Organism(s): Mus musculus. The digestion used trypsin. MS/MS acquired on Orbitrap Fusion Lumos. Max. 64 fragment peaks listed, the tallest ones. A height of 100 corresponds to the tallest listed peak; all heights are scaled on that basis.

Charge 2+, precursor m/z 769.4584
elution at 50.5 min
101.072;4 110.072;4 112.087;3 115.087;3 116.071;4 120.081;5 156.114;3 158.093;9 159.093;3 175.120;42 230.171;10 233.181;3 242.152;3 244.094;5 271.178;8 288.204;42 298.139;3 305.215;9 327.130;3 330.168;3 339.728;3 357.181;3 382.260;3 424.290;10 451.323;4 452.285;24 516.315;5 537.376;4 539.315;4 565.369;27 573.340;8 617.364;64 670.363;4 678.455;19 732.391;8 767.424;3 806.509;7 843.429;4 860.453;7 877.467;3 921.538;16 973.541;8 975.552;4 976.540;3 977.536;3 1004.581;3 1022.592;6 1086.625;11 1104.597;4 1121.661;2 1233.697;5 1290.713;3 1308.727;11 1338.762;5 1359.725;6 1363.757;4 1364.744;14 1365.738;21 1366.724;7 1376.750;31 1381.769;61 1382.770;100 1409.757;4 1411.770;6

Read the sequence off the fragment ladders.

A neutral mass of 1536.902 Da follows from the precursor at m/z 769.4584 with charge 2+.

y ladder, starting at 19.018 for water plus a proton, read from the C-terminus:
y1 175.120: +156.102 = R
y2 288.204: +113.084 = L/I
y4 516.315: +228.111 = a gap consistent with D + L/I, or E + V, or M + P
y5 617.364: +101.049 = T
y6 732.391: +115.027 = D
y7 860.453: +128.062 = Q
y8 973.541: +113.088 = L/I
y9 1086.625: +113.084 = L/I
MH+ minus the last y ion: 451.28 = F with the terminal +304.21

In the b series, reading runs from the N-terminus and begins at a proton (1.007):
b1 452.285: +451.278 = F with the terminal +304.21
b2 565.369: +113.084 = L/I
b3 678.455: +113.086 = L/I
b4 806.509: +128.054 = Q
b5 921.538: +115.029 = D
b6 1022.592: +101.054 = T
b7 1121.661: +99.069 = V
Step from the last b ion to MH+ less water: 398.24 = a gap (residues unknown)

Given the precursor mass, the b ion at 1121.661 and the y ion at 288.204 break bonds that are 129.05 apart: E

Matched peptide: [TMTpro]-FLLQDTVELR. Calculated mass: 1536.884 Da. The ladders do not distinguish L from I.

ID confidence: fairly confident, 90%
Ion assignments:
- Imm-Q, 101.072
- Imm-R-NH3, 112.087
- Imm-F, 120.081
- y1-NH3, 158.093
- y1, 175.120
- int LQ, 242.152
- int QD, 244.094
- y2-NH3, 271.178
- y2, 288.204
- tag ion, 305.215
- int TVE, 330.168
- int LQD, 357.181
- a1, 424.290
- b1, 452.285
- y4, 516.315
- a2, 537.376
- b2, 565.369
- y5, 617.364
- b3, 678.455
- y6, 732.391
- b4, 806.509
- y7-NH3, 843.429
- y7, 860.453
- b5, 921.538
- y8, 973.541
- b6-H2O, 1004.581
- b6, 1022.592
- y9, 1086.625
- b7, 1121.661